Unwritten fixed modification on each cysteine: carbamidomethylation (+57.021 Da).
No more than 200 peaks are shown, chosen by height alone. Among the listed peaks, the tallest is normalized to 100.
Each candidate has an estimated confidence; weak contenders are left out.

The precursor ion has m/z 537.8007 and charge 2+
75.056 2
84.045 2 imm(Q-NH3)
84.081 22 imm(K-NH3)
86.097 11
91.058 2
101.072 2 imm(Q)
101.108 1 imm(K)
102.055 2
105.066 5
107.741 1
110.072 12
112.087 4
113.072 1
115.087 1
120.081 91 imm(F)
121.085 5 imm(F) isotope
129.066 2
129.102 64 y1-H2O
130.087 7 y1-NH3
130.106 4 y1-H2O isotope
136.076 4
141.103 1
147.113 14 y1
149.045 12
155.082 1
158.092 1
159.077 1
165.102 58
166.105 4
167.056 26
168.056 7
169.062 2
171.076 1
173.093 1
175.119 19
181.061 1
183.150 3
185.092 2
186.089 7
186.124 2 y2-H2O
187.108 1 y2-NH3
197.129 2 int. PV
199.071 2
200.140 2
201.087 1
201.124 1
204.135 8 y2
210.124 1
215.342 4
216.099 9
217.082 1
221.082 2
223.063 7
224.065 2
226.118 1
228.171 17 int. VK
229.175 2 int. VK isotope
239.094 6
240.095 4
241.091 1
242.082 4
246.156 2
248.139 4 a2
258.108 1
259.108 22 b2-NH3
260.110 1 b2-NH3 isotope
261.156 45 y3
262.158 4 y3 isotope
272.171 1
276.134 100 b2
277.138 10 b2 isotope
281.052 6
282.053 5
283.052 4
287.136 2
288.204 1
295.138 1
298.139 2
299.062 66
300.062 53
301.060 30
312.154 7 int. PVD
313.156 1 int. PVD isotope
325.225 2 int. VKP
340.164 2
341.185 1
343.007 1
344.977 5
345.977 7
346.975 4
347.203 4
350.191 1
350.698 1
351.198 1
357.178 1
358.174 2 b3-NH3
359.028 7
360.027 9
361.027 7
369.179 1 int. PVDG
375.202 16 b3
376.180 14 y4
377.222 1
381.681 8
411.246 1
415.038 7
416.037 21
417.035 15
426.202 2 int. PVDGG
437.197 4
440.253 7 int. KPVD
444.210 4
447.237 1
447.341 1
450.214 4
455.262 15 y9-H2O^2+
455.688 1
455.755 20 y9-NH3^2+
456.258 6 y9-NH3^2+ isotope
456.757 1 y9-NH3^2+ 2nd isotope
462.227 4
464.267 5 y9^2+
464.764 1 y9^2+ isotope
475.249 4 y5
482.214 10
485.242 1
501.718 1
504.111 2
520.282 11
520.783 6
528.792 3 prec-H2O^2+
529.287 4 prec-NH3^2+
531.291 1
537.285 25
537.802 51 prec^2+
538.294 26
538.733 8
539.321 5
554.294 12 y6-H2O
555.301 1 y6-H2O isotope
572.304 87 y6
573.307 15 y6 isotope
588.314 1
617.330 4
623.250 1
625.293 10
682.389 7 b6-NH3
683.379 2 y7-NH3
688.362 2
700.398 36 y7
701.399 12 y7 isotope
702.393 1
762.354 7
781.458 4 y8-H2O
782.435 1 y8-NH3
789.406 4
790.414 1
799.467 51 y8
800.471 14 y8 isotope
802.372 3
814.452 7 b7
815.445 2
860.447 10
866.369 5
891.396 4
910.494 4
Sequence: FQVKPVDGGK (99%)
Mods: none; Molecular formula: C49H79N13O14; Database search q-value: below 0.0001; Protein's organism: Frankia alni; Order not fixed by the main ion series: none
Another precursor seems to contribute: SQATAEAELR (2+, m/z 538.27): 175.119: y1, 216.099: b2, 287.136: b3, 288.204: y2, 688.362: y6, 789.406: y7, 860.447: y8

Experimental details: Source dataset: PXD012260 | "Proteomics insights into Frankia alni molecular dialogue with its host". Source species: Frankia alni ACN14a. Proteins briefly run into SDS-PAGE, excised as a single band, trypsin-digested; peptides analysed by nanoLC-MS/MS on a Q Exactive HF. Sample details: strain: ACN14a. Digestion was done with trypsin.